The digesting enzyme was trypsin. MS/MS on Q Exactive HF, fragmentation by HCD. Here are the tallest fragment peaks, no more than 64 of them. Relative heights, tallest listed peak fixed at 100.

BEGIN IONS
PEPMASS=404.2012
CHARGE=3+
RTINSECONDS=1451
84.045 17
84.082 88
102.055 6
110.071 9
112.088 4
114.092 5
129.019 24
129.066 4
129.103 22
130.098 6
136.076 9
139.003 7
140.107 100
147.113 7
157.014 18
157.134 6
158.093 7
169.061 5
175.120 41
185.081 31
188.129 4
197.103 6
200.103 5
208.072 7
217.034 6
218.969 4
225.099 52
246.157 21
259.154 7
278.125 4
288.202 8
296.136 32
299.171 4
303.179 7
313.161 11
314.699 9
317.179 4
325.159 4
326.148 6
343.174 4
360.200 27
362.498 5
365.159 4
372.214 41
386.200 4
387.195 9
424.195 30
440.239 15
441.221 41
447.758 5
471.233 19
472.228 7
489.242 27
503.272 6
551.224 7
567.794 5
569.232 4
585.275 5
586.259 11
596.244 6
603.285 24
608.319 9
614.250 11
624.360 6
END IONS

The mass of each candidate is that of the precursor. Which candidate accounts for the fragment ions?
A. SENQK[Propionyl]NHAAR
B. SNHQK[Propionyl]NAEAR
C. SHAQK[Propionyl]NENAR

Option C: SHAQK[Propionyl]NENAR. Matched fragment ions of the b and y series: 2 for A, 2 for B and 9 for C.

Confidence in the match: 90%
Peak annotations:
225.099,b2+
175.120,y1+
296.136,b3+
424.195,b4+
360.200,y3+
489.242,y4+
603.285,y5+
246.157,y2+
471.233,y4-H2O+
84.045,imm. E-H2O
586.259,y5-NH3+
608.319,b5+
110.071,imm. H
158.093,y1-NH3+
102.055,imm. E
197.103,a2+
585.275,y5-H2O+
343.174,y3-NH3+
278.125,b3-H2O+
112.088,imm. R-NH3